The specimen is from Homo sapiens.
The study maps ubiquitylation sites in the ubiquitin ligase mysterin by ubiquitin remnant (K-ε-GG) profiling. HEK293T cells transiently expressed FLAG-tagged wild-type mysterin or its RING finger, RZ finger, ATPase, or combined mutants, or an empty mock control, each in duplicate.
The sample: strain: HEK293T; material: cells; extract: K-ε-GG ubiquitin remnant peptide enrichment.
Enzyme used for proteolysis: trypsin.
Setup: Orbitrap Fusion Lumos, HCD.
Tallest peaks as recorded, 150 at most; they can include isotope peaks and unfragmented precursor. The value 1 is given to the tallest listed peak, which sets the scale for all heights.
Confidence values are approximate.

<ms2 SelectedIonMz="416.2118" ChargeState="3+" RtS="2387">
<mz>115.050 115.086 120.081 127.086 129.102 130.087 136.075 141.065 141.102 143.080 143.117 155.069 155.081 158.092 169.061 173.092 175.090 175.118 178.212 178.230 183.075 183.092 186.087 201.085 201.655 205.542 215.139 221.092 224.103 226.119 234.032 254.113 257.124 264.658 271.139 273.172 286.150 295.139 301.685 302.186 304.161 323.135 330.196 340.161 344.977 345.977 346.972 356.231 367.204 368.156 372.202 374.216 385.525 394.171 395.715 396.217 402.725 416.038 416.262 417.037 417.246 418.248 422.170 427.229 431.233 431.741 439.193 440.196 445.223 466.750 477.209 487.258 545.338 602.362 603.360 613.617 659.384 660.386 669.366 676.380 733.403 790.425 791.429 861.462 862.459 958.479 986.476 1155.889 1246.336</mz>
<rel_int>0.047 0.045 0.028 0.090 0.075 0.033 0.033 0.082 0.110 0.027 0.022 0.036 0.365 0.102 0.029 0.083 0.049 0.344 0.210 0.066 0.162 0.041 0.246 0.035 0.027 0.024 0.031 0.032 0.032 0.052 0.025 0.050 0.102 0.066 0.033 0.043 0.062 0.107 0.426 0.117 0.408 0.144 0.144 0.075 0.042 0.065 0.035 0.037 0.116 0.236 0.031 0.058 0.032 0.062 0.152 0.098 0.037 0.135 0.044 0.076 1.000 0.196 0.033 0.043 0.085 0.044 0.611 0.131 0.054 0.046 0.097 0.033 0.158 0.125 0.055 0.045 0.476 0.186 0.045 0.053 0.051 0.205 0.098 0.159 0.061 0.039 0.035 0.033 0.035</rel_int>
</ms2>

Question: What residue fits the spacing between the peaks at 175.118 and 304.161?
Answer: The two peaks differ by 129.043; this matches glutamate (E), residue mass 129.043.

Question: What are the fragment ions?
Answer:
175.118,y1 +R
304.161,y2 +E
659.384,y4 +K(+114.04)L
330.196,y4^2+
790.425,y5 +M
395.715,y5^2+
861.462,y6 +A
431.233,y6^2+
201.085,b2 +EA
158.092,y1-17
286.150,y2-18
958.479,y7-17
183.075,b2-18
254.113,b3-18
368.156,b4-18
439.193,b5-18
173.092,a2
115.086,internal-AA-28
143.080,internal-AA
186.087,internal-AN
257.124,internal-AAN
356.231,internal-K(+114.04)L
445.223,internal-AMK(+114.04)
396.217,y5^2+ isotope
440.196,b5-18 isotope
660.386,y4 isotope
791.429,y5 isotope
862.459,y6 isotope

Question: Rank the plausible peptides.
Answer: EAANAMK(+114.04)LER [almost certain]

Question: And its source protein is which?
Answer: Long-chain-fatty-acid--CoA ligase 4 (ACSL4, O60488), residues 655 to 664.